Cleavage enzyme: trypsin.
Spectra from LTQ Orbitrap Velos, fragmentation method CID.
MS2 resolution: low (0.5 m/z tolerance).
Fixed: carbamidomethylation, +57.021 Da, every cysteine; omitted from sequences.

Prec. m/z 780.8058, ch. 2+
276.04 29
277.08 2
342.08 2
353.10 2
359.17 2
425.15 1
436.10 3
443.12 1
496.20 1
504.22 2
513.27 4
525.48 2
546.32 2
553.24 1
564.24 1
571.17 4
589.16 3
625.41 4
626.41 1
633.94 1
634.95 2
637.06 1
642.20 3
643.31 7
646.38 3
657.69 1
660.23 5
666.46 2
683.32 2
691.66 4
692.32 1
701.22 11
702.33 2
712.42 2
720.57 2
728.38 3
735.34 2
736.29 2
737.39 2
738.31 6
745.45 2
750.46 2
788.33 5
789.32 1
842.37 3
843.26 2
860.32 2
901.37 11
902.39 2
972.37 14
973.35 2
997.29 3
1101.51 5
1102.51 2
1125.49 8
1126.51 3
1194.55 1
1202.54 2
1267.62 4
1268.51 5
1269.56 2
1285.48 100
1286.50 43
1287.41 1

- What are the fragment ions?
  1285.48 → b11
1286.50 → b11 isotope
276.04 → y2
972.37 → y8
901.37 → y7
701.22 → y5
1125.49 → b10
1268.51 → b11-NH3
788.33 → y6
660.23 → b6
1101.51 → y9
571.17 → b5-H2O
1267.62 → b11-H2O
436.10 → y3
997.29 → b9
642.20 → b6-H2O
589.16 → b5
1126.51 → b10 isotope
842.37 → b8-H2O
1202.54 → y10
860.32 → b8
666.46 → y11++
902.39 → y7 isotope
1102.51 → y9 isotope
702.33 → y5 isotope
1269.56 → b11-NH3 isotope
973.35 → y8 isotope
789.32 → y6 isotope

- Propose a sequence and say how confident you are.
  1. DNETEALSHQCPC, probability 99%

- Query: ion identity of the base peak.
  The ion at m/z 1285.48 is b11, corresponding to the first 11 residues (DNETEALSHQC), charge 1+.